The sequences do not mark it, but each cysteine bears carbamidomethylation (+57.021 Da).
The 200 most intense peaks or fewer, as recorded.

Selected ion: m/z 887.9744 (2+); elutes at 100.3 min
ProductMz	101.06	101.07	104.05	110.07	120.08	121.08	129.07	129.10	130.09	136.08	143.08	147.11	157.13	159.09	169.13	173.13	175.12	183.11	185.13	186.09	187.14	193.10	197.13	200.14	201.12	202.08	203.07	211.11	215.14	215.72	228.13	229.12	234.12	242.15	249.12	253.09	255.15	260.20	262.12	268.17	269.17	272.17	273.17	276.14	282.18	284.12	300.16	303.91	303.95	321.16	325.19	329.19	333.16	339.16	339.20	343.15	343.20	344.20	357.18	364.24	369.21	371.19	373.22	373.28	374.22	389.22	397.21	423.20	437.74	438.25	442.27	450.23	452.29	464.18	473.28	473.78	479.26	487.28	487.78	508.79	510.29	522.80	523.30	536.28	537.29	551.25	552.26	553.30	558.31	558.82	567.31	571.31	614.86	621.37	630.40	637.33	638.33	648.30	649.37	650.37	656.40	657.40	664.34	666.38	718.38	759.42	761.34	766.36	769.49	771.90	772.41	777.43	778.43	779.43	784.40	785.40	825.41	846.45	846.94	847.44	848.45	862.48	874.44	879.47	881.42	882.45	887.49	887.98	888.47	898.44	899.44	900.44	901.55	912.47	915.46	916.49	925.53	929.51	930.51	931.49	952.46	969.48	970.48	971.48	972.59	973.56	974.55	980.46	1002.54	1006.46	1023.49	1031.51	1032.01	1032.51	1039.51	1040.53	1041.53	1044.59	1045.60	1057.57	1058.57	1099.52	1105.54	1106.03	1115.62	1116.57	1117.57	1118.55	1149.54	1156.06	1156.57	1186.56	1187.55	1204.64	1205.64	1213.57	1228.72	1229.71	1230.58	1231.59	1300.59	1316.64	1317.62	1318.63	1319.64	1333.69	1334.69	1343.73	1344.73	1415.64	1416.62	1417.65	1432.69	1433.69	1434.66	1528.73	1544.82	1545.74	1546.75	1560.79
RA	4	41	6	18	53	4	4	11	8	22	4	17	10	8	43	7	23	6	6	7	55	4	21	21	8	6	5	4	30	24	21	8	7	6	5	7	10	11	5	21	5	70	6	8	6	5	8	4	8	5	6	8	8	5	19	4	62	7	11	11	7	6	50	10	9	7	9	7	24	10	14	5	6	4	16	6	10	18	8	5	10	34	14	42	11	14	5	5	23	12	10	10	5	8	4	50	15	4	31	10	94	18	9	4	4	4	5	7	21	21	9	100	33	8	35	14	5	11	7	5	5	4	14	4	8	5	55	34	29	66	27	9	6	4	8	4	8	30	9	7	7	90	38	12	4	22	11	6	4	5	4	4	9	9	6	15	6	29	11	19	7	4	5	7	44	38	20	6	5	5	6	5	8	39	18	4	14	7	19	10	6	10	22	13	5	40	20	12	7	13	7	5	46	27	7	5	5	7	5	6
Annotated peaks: y(1) +K = 147.11, y(2) +I = 260.20, y(3) +I = 373.28, y(6) +PGE = 656.40, y(7) +L = 769.49, y(8) +C = 929.51, y(9) +Q = 1057.57, y(10) +F = 1204.64, y(11) +E = 1333.69, b(2) +TI = 215.14, b(3) +Q = 343.20, b(4) +V = 442.27, b(5) +E = 571.31, b(6) +F = 718.38, b(8) +QC = 1006.46, y(1)-H2O = 129.10, y(1)-NH3 = 130.09, y(13)-H2O++ = 771.90, b(2)-H2O = 197.13, b(3)-H2O = 325.19, b(5)-H2O = 553.30, a(2) = 187.14, prec++ = 887.98, internal LPG = 268.17, internal PGE = 284.12, internal GEI = 300.16, internal QVE-H2O = 339.16, internal QVE = 357.18, internal LPGE = 397.21, internal PGEII = 510.29, immonium Q = 101.07, immonium F = 120.08, immonium F iso1 = 121.08, internal LPG iso1 = 269.17, b(3) iso1 = 344.20, y(6) iso1 = 657.40, y(13)-H2O++ iso1 = 772.41, y(8) iso1 = 930.51, y(9) iso1 = 1058.57, y(10) iso1 = 1205.64, y(11) iso1 = 1334.69
Top hit: TIQVEFQCLPGEIIK
ID confidence: firm, 99%
Precursor mass error: +0.4 ppm
Intensity explained: 28%
Bond coverage: 11 of 14
Source protein: CCN family member 3 (Ccn3, Q64299)
Protein positions: 305-319
Taxon: Mus musculus
Residues whose order the peaks leave open: T1-I2, P10-E12
Probable co-eluting peptide: ISVMGGEQAATVLATVAR, charge 2, m/z 887.48; its peaks: y(1) = 175.12, b(2) = 201.12, y(6) = 630.40, y(9) = 901.55, y(10) = 972.59, y(14) = 1343.73

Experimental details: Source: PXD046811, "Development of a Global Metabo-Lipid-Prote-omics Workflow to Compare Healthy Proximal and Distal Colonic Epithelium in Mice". The sample was sourced from Mus musculus. Recorded for this sample: genotype: wild type; health: healthy. Protease used: trypsin. Acquisition details: instrument Q Exactive HF-X, fragmentation HCD.